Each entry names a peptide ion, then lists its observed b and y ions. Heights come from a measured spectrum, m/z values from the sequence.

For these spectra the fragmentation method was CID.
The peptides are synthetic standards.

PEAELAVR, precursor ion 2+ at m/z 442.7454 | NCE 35
- 175.1190, 5.0 "y1"
- 227.1026, 30.0 "b2"
- 274.1874, 4.0 "y2"
- 298.1397, 11.0 "b3"
- 329.6978, 21.0 "y6 2+"
- 345.2245, 12.0 "y3"
- 394.2191, 1.0 "y7 2+"
- 427.1823, 11.0 "b4"
- 458.3085, 19.0 "y4"
- 540.2664, 4.0 "b5"
- 587.3511, 19.0 "y5"
- 611.3035, 3.0 "b6"
- 658.3882, 100.0 "y6"
- 710.3719, 2.0 "b7"
- 787.4308, 23.0 "y7"

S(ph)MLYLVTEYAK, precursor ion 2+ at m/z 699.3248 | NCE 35
- 299.0461, 8.0 "b2"
- 381.2133, 9.0 "y3"
- 412.1302, 78.0 "b3"
- 510.2558, 15.0 "y4"
- 550.3054, 3.0 "y9 2+"
- 575.1935, 29.0 "b4"
- 611.3035, 86.0 "y5"
- 688.2776, 15.0 "b5"
- 710.3719, 62.0 "y6"
- 787.3460, 12.0 "b6"
- 823.4560, 84.0 "y7"
- 888.3937, 5.0 "b7"
- 986.5193, 100.0 "y8"
- 1017.4363, 3.0 "b8"
- 1099.6034, 10.0 "y9"
- 1180.4996, 3.0 "b9"
- 1251.5367, 2.0 "b10"

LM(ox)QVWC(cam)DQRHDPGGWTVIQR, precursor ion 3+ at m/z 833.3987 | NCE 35
- 261.1267, 3.4 "b2"
- 389.1853, 3.4 "b3"
- 416.2616, 2.2 "y3"
- 488.2537, 6.7 "b4"
- 507.2800, 7.9 "y9 2+"
- 515.3300, 2.2 "y4"
- 616.3777, 4.5 "y5"
- 617.2788, 2.2 "b9 2+"
- 633.3229, 2.2 "y11 2+"
- 674.3331, 4.5 "b5"
- 685.8082, 6.7 "b10 2+"
- 711.3735, 39.3 "y12 2+"
- 743.3217, 74.2 "b11 2+"
- 775.4028, 24.7 "y13 2+"
- 791.8481, 2.2 "b12 2+"
- 802.4570, 11.2 "y6"
- 820.3588, 2.2 "b13 2+"
- 848.8696, 2.2 "b14 2+"
- 859.4785, 3.4 "y7"
- 912.9316, 20.2 "y15 2+"
- 916.4999, 2.2 "y8"
- 941.9092, 3.4 "b15 2+"
- 949.3906, 3.4 "b7"
- 992.4330, 2.2 "b16 2+"
- 1005.9712, 51.7 "y16 2+"
- 1013.5527, 100.0 "y9"
- 1041.9673, 2.2 "b17 2+"
- 1055.5054, 18.0 "y17 2+"
- 1077.4492, 1.1 "b8"
- 1098.5093, 3.4 "b18 2+"
- 1119.5347, 28.1 "y18 2+"
- 1128.5796, 4.5 "y10"
- 1162.5386, 3.4 "b19 2+"
- 1233.5503, 3.4 "b9"
- 1421.7396, 2.2 "y12"
- 1485.6362, 2.2 "b11"

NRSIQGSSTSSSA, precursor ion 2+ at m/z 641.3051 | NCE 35
- 264.1190, 5.7 "y3"
- 271.1513, 11.4 "b2"
- 351.1510, 11.4 "y4"
- 358.1833, 5.7 "b3"
- 415.7094, 11.4 "b8 2+"
- 452.1987, 8.6 "y5"
- 466.2332, 2.9 "b9 2+"
- 471.2674, 54.3 "b4"
- 509.7492, 11.4 "b10 2+"
- 539.2308, 42.8 "y6"
- 553.2653, 45.7 "b11 2+"
- 584.2836, 20.0 "y12 2+"
- 596.7812, 14.3 "b12 2+"
- 599.3260, 100.0 "b5"
- 626.2628, 37.1 "y7"
- 656.3475, 11.4 "b6"
- 683.2842, 62.8 "y8"
- 743.3795, 45.7 "b7"
- 811.3428, 45.7 "y9"
- 830.4115, 20.0 "b8"
- 924.4269, 11.4 "y10"
- 931.4592, 45.7 "b9"
- 1011.4589, 22.9 "y11"
- 1018.4912, 31.4 "b10"
- 1105.5232, 20.0 "b11"

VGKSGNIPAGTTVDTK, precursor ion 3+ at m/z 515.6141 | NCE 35
- 248.1605, 6.0 "y2"
- 285.1921, 2.0 "b3"
- 328.6899, 13.0 "b7 2+"
- 363.1874, 6.0 "y3"
- 372.2242, 2.0 "b4"
- 377.2163, 5.0 "b8 2+"
- 412.7349, 11.0 "b9 2+"
- 441.2456, 3.0 "b10 2+"
- 445.2349, 100.0 "y9 2+"
- 462.2558, 3.0 "y4"
- 491.7694, 3.0 "b11 2+"
- 501.7769, 3.0 "y10 2+"
- 542.2933, 2.0 "b12 2+"
- 543.2885, 6.0 "b6"
- 563.3035, 3.0 "y5"
- 649.3409, 15.0 "b14 2+"
- 656.3726, 51.0 "b7"
- 664.3512, 4.0 "y6"
- 721.3727, 12.0 "y7"
- 723.3834, 4.0 "y15 2+"
- 792.4098, 8.0 "y8"
- 889.4625, 15.0 "y9"

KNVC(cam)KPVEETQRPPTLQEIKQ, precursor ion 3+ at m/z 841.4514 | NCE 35
- 275.1714, 4.0 "y2"
- 388.2554, 3.0 "y3"
- 502.2442, 2.0 "b4"
- 630.3392, 8.0 "b5"
- 657.3295, 1.0 "b11 2+"
- 669.3804, 8.0 "y11 2+"
- 719.9042, 6.0 "y12 2+"
- 727.3920, 3.0 "b6"
- 735.3801, 16.0 "b12 2+"
- 758.4407, 2.0 "y6"
- 783.9065, 3.0 "b13 2+"
- 784.4255, 6.0 "y13 2+"
- 826.4604, 3.0 "b7"
- 832.4329, 9.0 "b14 2+"
- 882.9567, 1.0 "b15 2+"
- 939.4987, 10.0 "b16 2+"
- 947.0074, 30.0 "y16 2+"
- 955.5030, 4.0 "b8"
- 956.5411, 2.0 "y8"
- 1003.5280, 18.0 "b17 2+"
- 1011.0549, 8.0 "y17 2+"
- 1053.5939, 9.0 "y9"
- 1068.0493, 66.0 "b18 2+"
- 1084.5455, 3.0 "b9"
- 1091.0703, 11.0 "y18 2+"
- 1124.5913, 100.0 "b19 2+"
- 1140.6045, 11.0 "y19 2+"
- 1188.6388, 32.0 "b20 2+"
- 1197.6260, 8.0 "y20 2+"

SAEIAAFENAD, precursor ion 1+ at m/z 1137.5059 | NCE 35
- 401.2031, 2.0 "b4"
- 472.2402, 1.0 "b5"
- 543.2773, 5.0 "b6"
- 595.2358, 6.0 "y5"
- 666.2729, 5.0 "y6"
- 690.3457, 13.0 "b7"
- 737.3101, 5.0 "y7"
- 819.3883, 22.0 "b8"
- 850.3941, 2.0 "y8"
- 933.4312, 12.0 "b9"
- 979.4367, 2.0 "y9"
- 1004.4683, 100.0 "b10"

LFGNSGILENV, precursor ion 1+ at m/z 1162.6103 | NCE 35
- 432.2242, 7.3 "b4"
- 474.2558, 12.7 "y4"
- 519.2562, 3.6 "b5"
- 576.2776, 9.1 "b6"
- 587.3399, 7.3 "y5"
- 644.3614, 40.0 "y6"
- 689.3617, 36.4 "b7"
- 731.3934, 21.8 "y7"
- 802.4457, 40.0 "b8"
- 845.4363, 9.1 "y8"
- 902.4578, 61.8 "y9"
- 931.4883, 90.9 "b9"
- 1045.5312, 100.0 "b10"
- 1049.5262, 9.1 "y10"

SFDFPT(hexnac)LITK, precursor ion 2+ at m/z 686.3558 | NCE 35
- 235.1077, 20.0 "b2"
- 248.1605, 5.0 "y2"
- 350.1347, 43.0 "b3"
- 361.2445, 3.0 "y3"
- 438.2578, 1.0 "y6 2+"
- 474.3286, 3.0 "y4"
- 497.2031, 37.0 "b4"
- 511.7921, 2.0 "y7 2+"
- 569.3055, 6.0 "y8 2+"
- 594.2559, 3.0 "b5"
- 642.8397, 1.0 "y9 2+"
- 778.4557, 4.0 "y5"
- 875.5084, 100.0 "y6"
- 1022.5768, 31.0 "y7"
- 1137.6038, 38.0 "y8"

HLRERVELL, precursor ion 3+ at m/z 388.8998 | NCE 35
- 132.1019, 8.0 "y1"
- 245.1860, 2.0 "y2"
- 268.6506, 1.0 "b4 2+"
- 346.7012, 4.0 "b5 2+"
- 374.2286, 7.0 "y3"
- 379.7240, 1.0 "y6 2+"
- 396.2354, 2.0 "b6 2+"
- 457.7745, 5.0 "y7 2+"
- 460.7567, 65.0 "b7 2+"
- 514.3166, 27.0 "y8 2+"
- 517.2987, 100.0 "b8 2+"

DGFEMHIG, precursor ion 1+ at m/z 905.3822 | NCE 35
- 326.1823, 6.0 "y3"
- 457.2228, 4.0 "y4"
- 580.2072, 2.0 "b5"
- 586.2654, 2.0 "y5"
- 717.2661, 55.0 "b6"
- 733.3338, 1.0 "y6"
- 790.3552, 15.0 "y7"
- 830.3502, 100.0 "b7"

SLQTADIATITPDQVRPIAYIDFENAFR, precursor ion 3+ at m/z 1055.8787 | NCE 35
- 501.2667, 1.0 "b5"
- 616.2937, 2.0 "b6"
- 729.3777, 5.0 "b7"
- 783.3784, 5.0 "y6"
- 800.4149, 5.0 "b8"
- 806.4175, 5.0 "y13 2+"
- 855.9547, 2.0 "b16 2+"
- 898.4053, 2.0 "y7"
- 901.4625, 4.0 "b9"
- 919.9810, 5.0 "y15 2+"
- 977.4945, 7.0 "y16 2+"
- 996.5416, 19.0 "b19 2+"
- 1011.4894, 1.0 "y8"
- 1014.5466, 5.0 "b10"
- 1026.0209, 51.0 "y17 2+"
- 1076.5447, 100.0 "y18 2+"
- 1078.0734, 52.0 "b20 2+"
- 1115.5942, 6.0 "b11"
- 1133.0868, 26.0 "y19 2+"
- 1134.6154, 13.0 "b21 2+"
- 1174.5527, 2.0 "y9"
- 1183.6106, 39.0 "y20 2+"
- 1219.1292, 48.0 "y21 2+"
- 1275.6711, 10.0 "y22 2+"
- 1333.1847, 24.0 "y23 2+"
- 1368.7032, 6.0 "y24 2+"
- 1419.2271, 9.0 "y25 2+"
- 1455.7325, 2.0 "b14"